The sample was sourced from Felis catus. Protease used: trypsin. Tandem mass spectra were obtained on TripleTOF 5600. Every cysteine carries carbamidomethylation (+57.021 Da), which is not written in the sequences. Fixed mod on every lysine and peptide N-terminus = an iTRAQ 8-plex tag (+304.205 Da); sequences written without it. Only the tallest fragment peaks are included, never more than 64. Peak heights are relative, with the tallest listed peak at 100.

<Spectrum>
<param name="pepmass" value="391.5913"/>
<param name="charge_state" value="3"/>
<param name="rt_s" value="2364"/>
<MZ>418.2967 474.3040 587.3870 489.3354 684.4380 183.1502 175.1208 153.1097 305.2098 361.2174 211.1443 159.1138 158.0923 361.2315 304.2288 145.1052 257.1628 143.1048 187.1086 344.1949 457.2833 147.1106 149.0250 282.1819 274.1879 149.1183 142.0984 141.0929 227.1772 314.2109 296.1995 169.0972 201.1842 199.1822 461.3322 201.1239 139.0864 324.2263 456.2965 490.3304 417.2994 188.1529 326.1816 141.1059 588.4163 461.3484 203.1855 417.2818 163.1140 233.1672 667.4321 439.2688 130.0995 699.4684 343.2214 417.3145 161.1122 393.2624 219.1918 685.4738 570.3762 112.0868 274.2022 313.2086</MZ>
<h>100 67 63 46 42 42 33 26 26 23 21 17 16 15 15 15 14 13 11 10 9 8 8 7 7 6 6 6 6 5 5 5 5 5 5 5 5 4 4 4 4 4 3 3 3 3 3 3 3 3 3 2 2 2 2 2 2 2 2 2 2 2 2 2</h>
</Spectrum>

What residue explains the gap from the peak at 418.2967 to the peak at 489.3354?
Taking the difference yields 71.0387, in agreement with alanine (A), residue mass 71.0371.

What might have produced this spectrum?
#1 LAPLLSVR (prob. 99%)

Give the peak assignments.
418.2967 is b1 | 474.3040 is y4 | 587.3870 is y5 | 489.3354 is b2 | 684.4380 is y6 | 183.1502 is internal PL-CO | 175.1208 is y1 | 305.2098 is whole tag | 361.2174 is y3 | 211.1443 is internal PL | 159.1138 is internal SV-CO | 158.0923 is y1-NH3 | 257.1628 is y2-NH3 | 187.1086 is internal SV | 344.1949 is y3-NH3 | 457.2833 is y4-NH3 | 282.1819 is internal APL | 274.1879 is y2 | 227.1772 is internal LL | 169.0972 is internal AP | 199.1822 is internal LL-CO | 461.3322 is a2 | 201.1239 is internal LS | 324.2263 is internal PLL | 456.2965 is y4-H2O | 699.4684 is b4 | 112.0868 is immonium R-NH3

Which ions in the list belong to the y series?
y1, y2, y3, y4, y5 and y6.

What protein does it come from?
Arsenite-resistance protein 2 (SRRT, A0ABI7W8R1), residues 669 to 676.

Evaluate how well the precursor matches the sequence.
The calculated value is m/z 391.5938, and the resulting error is -6.4 ppm.

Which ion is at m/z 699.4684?
For m/z 699.4684, the assignment is b4: the first 4 residues (LAPL), charge 1+.